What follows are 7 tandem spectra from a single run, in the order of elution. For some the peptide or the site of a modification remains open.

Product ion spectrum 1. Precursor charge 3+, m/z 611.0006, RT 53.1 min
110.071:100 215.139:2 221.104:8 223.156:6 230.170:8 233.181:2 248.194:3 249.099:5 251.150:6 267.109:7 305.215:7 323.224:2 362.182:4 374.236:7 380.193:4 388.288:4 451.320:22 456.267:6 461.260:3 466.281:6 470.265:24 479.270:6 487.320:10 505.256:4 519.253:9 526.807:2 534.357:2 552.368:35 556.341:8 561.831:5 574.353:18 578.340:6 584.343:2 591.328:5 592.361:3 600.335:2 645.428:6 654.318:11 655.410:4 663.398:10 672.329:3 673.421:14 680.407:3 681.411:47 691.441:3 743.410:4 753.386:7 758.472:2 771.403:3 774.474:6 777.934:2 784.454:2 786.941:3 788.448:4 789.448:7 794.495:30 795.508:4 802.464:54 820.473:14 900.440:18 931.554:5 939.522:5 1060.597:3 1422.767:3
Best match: [TMTpro]-S[Phospho]LSVEHLETK[TMTpro] - confident, 99%
Assignments: y1 +K[TMTpro] 451.320 | y2 +T 552.368 | y3 +E 681.411 | y4 +L 794.495 | y5 +H 931.554 | y5++ 466.281 | y6 +E 1060.597 | b3 +[TMTpro]-S[Phospho]LS 672.329 | b4 +V 771.403 | b5 +E 900.440 | b6++ +H 519.253 | y2-H2O 534.357 | y3-H2O 663.398 | b2-H3PO4 487.320 | b3-H3PO4 574.353 | b3-H2O 654.318 | b4-H3PO4 673.421 | b4-H2O 753.386 | b5-H3PO4 802.464 | b6-H3PO4 939.522 | b6-H3PO4++ 470.265 | b7-H3PO4++ 526.807 | b8-H3PO4++ 591.328 | prec-H3PO4+++ 578.340 | HL-CO internal 223.156 | EH-H2O internal 249.099 | HL internal 251.150 | EH internal 267.109 | EHL-H2O internal 362.182 | EHL internal 380.193 | imm. H 110.071 | cleaved tag 305.215

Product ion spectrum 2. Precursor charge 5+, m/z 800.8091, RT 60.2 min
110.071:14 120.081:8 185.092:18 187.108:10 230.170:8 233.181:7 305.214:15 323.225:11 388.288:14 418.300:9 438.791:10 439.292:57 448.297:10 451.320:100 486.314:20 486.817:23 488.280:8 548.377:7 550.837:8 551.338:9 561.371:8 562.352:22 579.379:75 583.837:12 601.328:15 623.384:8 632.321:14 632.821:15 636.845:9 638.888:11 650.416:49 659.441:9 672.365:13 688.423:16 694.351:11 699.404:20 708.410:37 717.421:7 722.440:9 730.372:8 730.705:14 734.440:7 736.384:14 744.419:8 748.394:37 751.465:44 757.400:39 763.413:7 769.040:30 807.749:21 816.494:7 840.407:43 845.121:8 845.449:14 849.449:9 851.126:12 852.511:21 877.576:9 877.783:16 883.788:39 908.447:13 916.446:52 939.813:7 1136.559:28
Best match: [TMTpro]-K[TMTpro]AS[Phospho]PEAAST[Phospho]PRDPIDVDLDVSNTTTAQK[TMTpro] - leaning, 80% or [TMTpro]-K[TMTpro]AS[Phospho]PEAAS[Phospho]TPRDPIDVDLDVSNTTTAQK[TMTpro] - doubtful, 10%
Too few site-determining ions to place the modification firmly.
Assignments, assuming the first: y1 +K[TMTpro] 451.320 | y2 +Q 579.379 | y3 +A 650.416 | y4 +T 751.465 | y5 +T 852.511 | b3++ +[TMTpro]-K[TMTpro]AS[Phospho] 488.280 | b5++ +PE 601.328 | b6++ +A 636.845 | b7++ +A 672.365 | b14+++ 730.705 | b15+++ +D 769.040 | b17+++ +VD 840.407 | b19+++ +LD 916.446 | y2-H2O 561.371 | y2-NH3 562.352 | y4-NH3 734.440 | b3-H3PO4 877.576 | b3-H3PO4++ 439.292 | b9-H3PO4++ 757.400 | VS internal 187.108 | PRDPID internal 694.351 | cleaved tag 305.214

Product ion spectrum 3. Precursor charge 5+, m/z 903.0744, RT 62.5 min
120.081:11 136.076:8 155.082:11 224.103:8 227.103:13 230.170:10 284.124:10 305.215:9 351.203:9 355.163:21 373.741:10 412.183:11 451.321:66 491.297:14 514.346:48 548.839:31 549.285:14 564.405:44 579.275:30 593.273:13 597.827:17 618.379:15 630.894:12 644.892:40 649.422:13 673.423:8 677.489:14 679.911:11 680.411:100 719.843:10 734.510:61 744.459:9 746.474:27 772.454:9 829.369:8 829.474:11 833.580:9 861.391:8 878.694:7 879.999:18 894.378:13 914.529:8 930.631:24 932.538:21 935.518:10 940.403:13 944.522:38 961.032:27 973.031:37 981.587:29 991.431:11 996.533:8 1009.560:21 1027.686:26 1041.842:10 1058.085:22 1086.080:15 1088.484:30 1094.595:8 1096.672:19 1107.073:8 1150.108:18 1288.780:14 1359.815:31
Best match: [TMTpro]-EDK[TMTpro]PPLAPSGGTEGPEQPPPPC[Carbamidomethyl]PSQTGS[Phospho]PPVGLIK[TMTpro] - tentative, 60% or [TMTpro]-EDK[TMTpro]PPLAPSGGTEGPEQPPPPC[Carbamidomethyl]PS[Phospho]QTGSPPVGLIK[TMTpro] - doubtful, 20% or [TMTpro]-EDK[TMTpro]PPLAPSGGTEGPEQPPPPC[Carbamidomethyl]PSQT[Phospho]GSPPVGLIK[TMTpro] - doubtful, 15%
Too few site-determining ions to place the modification firmly.
Assignments, assuming the first: y1 +K[TMTpro] 451.321 | y2 +I 564.405 | y3 +L 677.489 | y4 +G 734.510 | y5 +V 833.580 | y6 +P 930.631 | y7 +P 1027.686 | y7++ 514.346 | y18++ 1107.073 | b2 +[TMTpro]-ED 549.285 | b3 +K[TMTpro] 981.587 | b3++ 491.297 | b6 +PPL 1288.780 | b6++ 644.892 | b7 +A 1359.815 | b7++ 680.411 | b9++ +PS 772.454 | b11++ +GG 829.474 | b12++ +T 879.999 | b13++ +E 944.522 | b14++ +G 973.031 | b16++ +PE 1086.080 | b17++ +Q 1150.108 | y16-H3PO4++ 961.032 | y17-H3PO4++ 1009.560 | y18-H3PO4++ 1058.085 | b13-H2O++ 935.518 | GP internal 155.082 | PE internal 227.103 | EGP internal 284.124 | PPVG internal 351.203 | PEQ internal 355.163 | GPEQ internal 412.183 | cleaved tag 305.215

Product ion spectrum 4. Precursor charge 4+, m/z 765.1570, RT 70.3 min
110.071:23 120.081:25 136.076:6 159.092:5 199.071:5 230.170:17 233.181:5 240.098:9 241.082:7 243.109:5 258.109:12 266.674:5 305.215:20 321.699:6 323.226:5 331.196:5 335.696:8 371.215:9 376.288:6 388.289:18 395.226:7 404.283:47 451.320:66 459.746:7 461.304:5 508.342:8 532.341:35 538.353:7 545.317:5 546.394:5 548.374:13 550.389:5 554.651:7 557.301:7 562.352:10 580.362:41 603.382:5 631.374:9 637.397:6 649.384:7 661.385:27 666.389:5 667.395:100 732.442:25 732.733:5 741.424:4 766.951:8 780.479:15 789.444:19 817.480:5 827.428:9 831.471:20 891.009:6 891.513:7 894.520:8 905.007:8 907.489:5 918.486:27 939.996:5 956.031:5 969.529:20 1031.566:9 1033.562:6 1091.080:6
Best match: [TMTpro]-VQEQELK[TMTpro]S[Phospho]EFEQNLSEK[TMTpro] - confident, 99%
Assignments: y1 +K[TMTpro] 451.320 | y2 +E 580.362 | y3 +S 667.395 | y4 +L 780.479 | y5 +N 894.520 | b1 +[TMTpro]-V 404.283 | b2 +Q 532.341 | b3 +E 661.385 | b4 +Q 789.444 | b5 +E 918.486 | b6 +L 1031.566 | b7++ +K[TMTpro] 732.442 | y2-H2O 562.352 | y3-H2O 649.384 | b8-H3PO4++ 766.951 | b9-H3PO4++ 831.471 | b10-H3PO4++ 905.007 | b11-H3PO4++ 969.529 | b12-H3PO4++ 1033.562 | a1 376.288 | QE-H2O internal 240.098 | QN internal 243.109 | QE internal 258.109 | LK[TMTpro] internal 546.394 | imm. F 120.081 | cleaved tag 305.215

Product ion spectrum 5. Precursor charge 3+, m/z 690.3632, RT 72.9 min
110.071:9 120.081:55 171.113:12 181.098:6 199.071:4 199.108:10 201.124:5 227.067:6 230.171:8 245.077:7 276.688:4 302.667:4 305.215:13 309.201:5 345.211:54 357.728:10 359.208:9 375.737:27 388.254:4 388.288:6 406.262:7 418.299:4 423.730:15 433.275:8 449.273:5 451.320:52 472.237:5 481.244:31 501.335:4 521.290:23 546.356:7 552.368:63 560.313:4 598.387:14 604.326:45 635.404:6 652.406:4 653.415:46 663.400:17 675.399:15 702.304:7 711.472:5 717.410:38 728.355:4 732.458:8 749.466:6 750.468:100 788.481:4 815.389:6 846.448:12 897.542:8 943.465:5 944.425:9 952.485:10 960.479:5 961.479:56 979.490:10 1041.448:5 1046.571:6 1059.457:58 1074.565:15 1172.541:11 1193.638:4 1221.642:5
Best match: [TMTpro]-TDT[Phospho]LEDLFPTTK[TMTpro] - confident, 99%
Assignments: y1 +K[TMTpro] 451.320 | y2 +T 552.368 | y2++ 276.688 | y3 +T 653.415 | y4 +P 750.468 | y4++ 375.737 | y5 +F 897.542 | y5++ 449.273 | b1 +[TMTpro]-T 406.262 | b2 +D 521.290 | b3 +T[Phospho] 702.304 | b4 +L 815.389 | b5 +E 944.425 | b6 +D 1059.457 | b7 +L 1172.541 | y3-H2O 635.404 | y4-H2O 732.458 | b3-H3PO4 604.326 | b4-H3PO4 717.410 | b5-H3PO4 846.448 | b6-H3PO4 961.479 | b6-H2O 1041.448 | b7-H3PO4 1074.565 | b8-H3PO4 1221.642 | PT-CO internal 171.113 | PT-H2O internal 181.098 | PT internal 199.108 | ED-H2O internal 227.067 | ED internal 245.077 | imm. F 120.081 | cleaved tag 305.215

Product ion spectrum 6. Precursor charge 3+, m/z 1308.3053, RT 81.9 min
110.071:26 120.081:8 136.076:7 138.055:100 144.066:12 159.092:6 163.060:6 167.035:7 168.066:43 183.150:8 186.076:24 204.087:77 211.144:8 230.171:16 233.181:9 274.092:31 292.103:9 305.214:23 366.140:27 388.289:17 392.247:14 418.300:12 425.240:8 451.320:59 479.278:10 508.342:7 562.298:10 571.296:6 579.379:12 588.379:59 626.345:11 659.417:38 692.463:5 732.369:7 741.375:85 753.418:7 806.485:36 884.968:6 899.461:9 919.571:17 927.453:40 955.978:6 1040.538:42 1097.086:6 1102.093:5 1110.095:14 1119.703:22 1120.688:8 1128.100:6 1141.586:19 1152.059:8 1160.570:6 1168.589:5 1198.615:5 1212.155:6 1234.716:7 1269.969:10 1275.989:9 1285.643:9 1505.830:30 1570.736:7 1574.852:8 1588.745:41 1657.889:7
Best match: [TMTpro]-SSFDWLTGSSTDPLVDHTS[Phospho]PSSDSLLFAHK[TMTpro] - fairly confident, 95%
Assignments: y1 +K[TMTpro] 451.320 | y2 +H 588.379 | y3 +A 659.417 | y4 +F 806.485 | y5 +L 919.571 | y8 +DSL 1234.716 | y11 +PSS 1505.830 | y11++ 753.418 | y14++ +HTS[Phospho] 955.978 | b1 +[TMTpro]-S 392.247 | b2 +S 479.278 | b3 +F 626.345 | b4 +D 741.375 | b5 +W 927.453 | b6 +L 1040.538 | b7 +T 1141.586 | b8 +G 1198.615 | b9 +S 1285.643 | b12 +STD 1588.745 | y12-H3PO4 1574.852 | b12-H2O 1570.736 | a5 899.461 | PL-CO internal 183.150 | PL internal 211.144 | DPLV internal 425.240 | PLVDH internal 562.298 | imm. H 110.071 | imm. F 120.081 | imm. W 159.092 | cleaved tag 305.214

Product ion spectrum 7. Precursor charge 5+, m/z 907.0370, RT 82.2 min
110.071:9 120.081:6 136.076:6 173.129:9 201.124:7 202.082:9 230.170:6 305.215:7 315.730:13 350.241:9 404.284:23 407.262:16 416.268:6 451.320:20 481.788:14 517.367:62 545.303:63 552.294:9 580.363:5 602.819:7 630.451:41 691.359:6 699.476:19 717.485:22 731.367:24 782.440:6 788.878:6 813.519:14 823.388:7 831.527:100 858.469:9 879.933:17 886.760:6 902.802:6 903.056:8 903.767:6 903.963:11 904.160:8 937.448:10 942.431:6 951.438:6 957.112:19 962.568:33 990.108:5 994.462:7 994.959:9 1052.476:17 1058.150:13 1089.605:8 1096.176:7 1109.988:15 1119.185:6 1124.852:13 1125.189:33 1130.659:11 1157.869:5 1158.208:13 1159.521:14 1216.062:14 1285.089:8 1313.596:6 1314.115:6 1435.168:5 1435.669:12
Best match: [TMTpro]-VILSNMVSISSEPFGHLVDDDDIS[Phospho]DQEDHRSEEK[TMTpro] - confident, 99%
Assignments: y1 +K[TMTpro] 451.320 | y2 +E 580.363 | y6 1089.605 | y6++ 545.303 | y7++ +D 602.819 | y9++ +QE 731.367 | y10++ +D 788.878 | b1 +[TMTpro]-V 404.284 | b2 +I 517.367 | b3 +L 630.451 | b4 +S 717.485 | b5 +N 831.527 | b6 +M 962.568 | y11-H3PO4++ 823.388 | y12-H3PO4++ 879.933 | y13-H3PO4++ 937.448 | y14-H3PO4++ 994.959 | y15-H3PO4++ 1052.476 | y16-H3PO4++ 1109.988 | y17-H3PO4++ 1159.521 | y18-H3PO4++ 1216.062 | y22-H3PO4++ 1435.168 | b4-H2O 699.476 | b5-H2O 813.519 | b8-H2O 1130.659 | LS-CO internal 173.129 | LS internal 201.124 | SN internal 202.082 | PFGHL internal 552.294 | imm. H 110.071 | imm. F 120.081 | cleaved tag 305.215 | y22-H3PO4++ isotope 1435.669

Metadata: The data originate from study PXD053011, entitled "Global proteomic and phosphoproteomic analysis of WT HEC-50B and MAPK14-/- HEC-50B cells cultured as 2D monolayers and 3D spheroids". Species of origin: Homo sapiens. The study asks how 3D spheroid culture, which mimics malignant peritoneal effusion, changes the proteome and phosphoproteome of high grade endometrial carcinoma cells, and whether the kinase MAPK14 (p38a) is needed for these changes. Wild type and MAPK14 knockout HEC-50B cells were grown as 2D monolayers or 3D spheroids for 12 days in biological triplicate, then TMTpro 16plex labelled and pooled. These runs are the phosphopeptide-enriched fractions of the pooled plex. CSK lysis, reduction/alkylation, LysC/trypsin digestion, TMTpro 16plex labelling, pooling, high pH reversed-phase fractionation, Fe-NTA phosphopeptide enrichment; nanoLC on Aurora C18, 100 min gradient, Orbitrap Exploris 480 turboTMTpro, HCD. Sample details: strain: HEC-50B; material: cells; time: 12 days culture; extract: phosphopeptides (Fe-NTA enrichment); mixed conditions: wild type and MAPK14 knockout, 2D monolayer and 3D spheroid; fraction: 3. The digest was prepared with trypsin. Measured on Orbitrap Exploris 480 (HCD).